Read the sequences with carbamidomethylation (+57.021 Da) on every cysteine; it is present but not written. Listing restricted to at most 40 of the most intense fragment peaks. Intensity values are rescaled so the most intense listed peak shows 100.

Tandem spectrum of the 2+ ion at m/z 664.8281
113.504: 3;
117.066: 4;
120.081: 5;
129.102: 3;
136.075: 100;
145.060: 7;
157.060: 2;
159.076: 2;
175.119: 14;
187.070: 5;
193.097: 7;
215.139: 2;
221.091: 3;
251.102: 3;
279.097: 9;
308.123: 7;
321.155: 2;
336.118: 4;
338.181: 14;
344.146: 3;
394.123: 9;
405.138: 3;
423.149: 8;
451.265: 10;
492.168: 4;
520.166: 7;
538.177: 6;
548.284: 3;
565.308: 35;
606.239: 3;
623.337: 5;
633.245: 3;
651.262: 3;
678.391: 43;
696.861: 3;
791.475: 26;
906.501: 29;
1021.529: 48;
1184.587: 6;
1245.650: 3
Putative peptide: SGYDDLLNLYR - 99%
Chemical formula: C59H89N15O20
Calculated mass: 1327.6408 Da
Matched intensity: 91%
Cleavages seen: 9 of 10
Protein: Aminopeptidase (AXG93_1193s1200, A0A176WNE6)
Neutral mass: 1327.642 Da
Marked peaks: 136.08 imm. Y | 1021.53 y8 | 678.39 y5 | 565.31 y4 | 906.50 y7 | 791.48 y6 | 338.18 y2 | 175.12 y1 | 451.27 y3 | 279.10 int YD | 394.12 int YDD | 423.15 b4 | 520.17 b5-H2O | 308.12 b3 | 145.06 b2 | 193.10 int GY-CO | 538.18 b5 | 1184.59 y9 | 117.07 a2 | 336.12 int GYD | 221.09 int GY | 251.10 int YD-CO | 633.25 b6-H2O | 344.15 int DDL | 651.26 b6 | 548.28 y4-NH3 | 405.14 b4-H2O | 321.16 y2-NH3

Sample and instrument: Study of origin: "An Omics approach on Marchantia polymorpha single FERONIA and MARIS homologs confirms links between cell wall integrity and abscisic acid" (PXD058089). Taxon: Marchantia polymorpha. Sample conditions: run type: fraction series; material: thallus with rhizoids; pooled conditions: Tak-1, Tak-2, Mpfer-1, Mpmri-1; extract: strong cation exchange fractionation; fraction: SCX fraction 5. Proteolytic enzyme: trypsin. Fragmentation: HCD; instrument: Q Exactive Plus.